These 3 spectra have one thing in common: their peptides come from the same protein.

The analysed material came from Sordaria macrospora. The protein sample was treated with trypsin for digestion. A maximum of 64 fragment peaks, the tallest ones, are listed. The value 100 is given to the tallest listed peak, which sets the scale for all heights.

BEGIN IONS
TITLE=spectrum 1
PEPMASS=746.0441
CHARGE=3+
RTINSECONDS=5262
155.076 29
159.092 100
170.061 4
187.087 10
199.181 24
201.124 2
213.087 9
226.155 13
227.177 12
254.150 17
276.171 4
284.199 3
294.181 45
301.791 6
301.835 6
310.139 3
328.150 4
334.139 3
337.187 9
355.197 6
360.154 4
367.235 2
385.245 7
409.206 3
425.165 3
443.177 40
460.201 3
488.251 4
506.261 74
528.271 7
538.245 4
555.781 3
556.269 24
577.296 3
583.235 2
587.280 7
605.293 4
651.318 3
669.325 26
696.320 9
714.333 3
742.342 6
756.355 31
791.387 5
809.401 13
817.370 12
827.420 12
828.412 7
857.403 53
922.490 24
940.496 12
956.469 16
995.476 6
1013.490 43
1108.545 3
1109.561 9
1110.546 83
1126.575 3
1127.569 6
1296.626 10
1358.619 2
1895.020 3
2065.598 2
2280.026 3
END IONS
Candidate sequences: {"LLGTPTEDIWPGVTSYPDFK": "99%"}
Peak assignments: 159.092 (imm(W)); 1110.546 (y10); 506.261 (y4); 857.403 (y7); 294.181 (y2); 1013.490 (y9); 443.177 (int(PTED)); 756.355 (y6); 669.325 (y5); 922.490 (b9-18); 199.181 (a2); 254.150 (int(PGV)); 956.469 (y8); 809.401 (b8-18); 827.420 (b8); 940.496 (b9); 227.177 (b2); 1296.626 (y11); 213.087 (int(PD)); 385.245 (b4); 742.342 (int(PTEDIW)); 995.476 (y9-18); 355.197 (int(PGVT)); 488.251 (y4-18); 328.150 (int(PTE)); 360.154 (int(PDF)); 605.293 (int(PGVTSY)); 276.171 (y2-18); 555.781 (y10(2+)); 1126.575 (b10); 284.199 (b3); 409.206 (y3); 651.318 (y5-18); 310.139 (int(PTE-18)); 367.235 (b4-18); 201.124 (int(VT))

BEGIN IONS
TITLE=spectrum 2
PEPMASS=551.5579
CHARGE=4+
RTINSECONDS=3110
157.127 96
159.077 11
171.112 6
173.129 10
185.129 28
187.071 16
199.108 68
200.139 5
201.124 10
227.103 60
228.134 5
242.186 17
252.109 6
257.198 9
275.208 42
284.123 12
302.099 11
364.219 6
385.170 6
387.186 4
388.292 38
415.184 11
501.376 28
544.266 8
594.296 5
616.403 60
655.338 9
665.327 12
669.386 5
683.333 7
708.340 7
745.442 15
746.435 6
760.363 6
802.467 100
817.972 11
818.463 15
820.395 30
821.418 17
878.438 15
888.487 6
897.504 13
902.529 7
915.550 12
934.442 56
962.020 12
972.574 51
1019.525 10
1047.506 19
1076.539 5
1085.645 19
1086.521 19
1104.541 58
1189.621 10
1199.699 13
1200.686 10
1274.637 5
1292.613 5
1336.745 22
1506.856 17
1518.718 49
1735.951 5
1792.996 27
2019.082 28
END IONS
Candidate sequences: {"ALPEGTGAGLHNLGLGEDIIKK": "99%"}
Peak assignments: 802.467 (y7); 199.108 (int(PE-28)); 616.403 (y5); 227.103 (int(PE)); 972.574 (y9); 275.208 (y2); 388.292 (y3); 2019.082 (y20); 185.129 (b2); 501.376 (y4); 1792.996 (y18); 1336.745 (y12); 1085.645 (y10); 242.186 (int(IK)); 1506.856 (y14); 187.071 (int(EG)); 745.442 (y6); 1199.699 (y11); 284.123 (int(PEG)); 915.550 (y8); 302.099 (int(GED)); 415.184 (int(LGED)); 817.972 (y16(2+)); 159.077 (int(GT)); 257.198 (y2-18); 888.487 (y18-17(2+)); 171.112 (int(GL)); 252.109 (int(HN)); 364.219 (y6-18(2+)); 385.170 (int(PEGT)); 200.139 (int(NL-28)); 1735.951 (y17); 228.134 (int(NL))

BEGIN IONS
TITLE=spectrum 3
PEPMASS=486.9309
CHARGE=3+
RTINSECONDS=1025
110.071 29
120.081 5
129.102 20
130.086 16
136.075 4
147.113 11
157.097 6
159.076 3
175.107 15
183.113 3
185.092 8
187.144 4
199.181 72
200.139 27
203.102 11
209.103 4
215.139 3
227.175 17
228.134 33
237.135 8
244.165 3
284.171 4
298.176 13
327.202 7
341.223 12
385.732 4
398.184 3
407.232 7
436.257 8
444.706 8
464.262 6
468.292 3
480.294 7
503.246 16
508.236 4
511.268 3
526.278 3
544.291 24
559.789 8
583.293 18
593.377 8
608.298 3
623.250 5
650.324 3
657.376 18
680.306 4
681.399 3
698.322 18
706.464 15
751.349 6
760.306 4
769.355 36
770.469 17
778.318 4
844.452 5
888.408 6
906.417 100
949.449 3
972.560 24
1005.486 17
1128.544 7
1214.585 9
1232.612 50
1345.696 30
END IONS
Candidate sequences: {"LLNIVHADGGQGHK": "99%"}
Peak assignments: 906.417 (y9); 199.181 (a2); 1232.612 (y12); 769.355 (y8); 228.134 (int(LN)); 1345.696 (y13); 110.071 (imm(H)); 200.139 (int(LN-28)); 129.102 (y1-18); 583.293 (y6); 698.322 (y7); 1005.486 (y10); 227.175 (b2); 503.246 (y10(2+)); 130.086 (y1-17); 147.113 (y1); 444.706 (y9-18(2+)); 559.789 (y11(2+)); 237.135 (int(VH)); 327.202 (int(NIV)); 751.349 (y8-18); 464.262 (int(NIVH)); 888.408 (y9-18); 284.171 (y2); 680.306 (y7-18); 209.103 (int(HA)); 608.298 (y12-17(2+)); 526.278 (y5)

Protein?
Cyclin-dependent kinase 1 (SMACR_03477, A0A8S8ZU82).

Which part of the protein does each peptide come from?
LLNIVHADGGQGHK (67-80), ALPEGTGAGLHNLGLGEDIIKK (109-130), LLGTPTEDIWPGVTSYPDFK (242-261).

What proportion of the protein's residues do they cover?
The coverage comes to 56 of 328 residues, or 17%.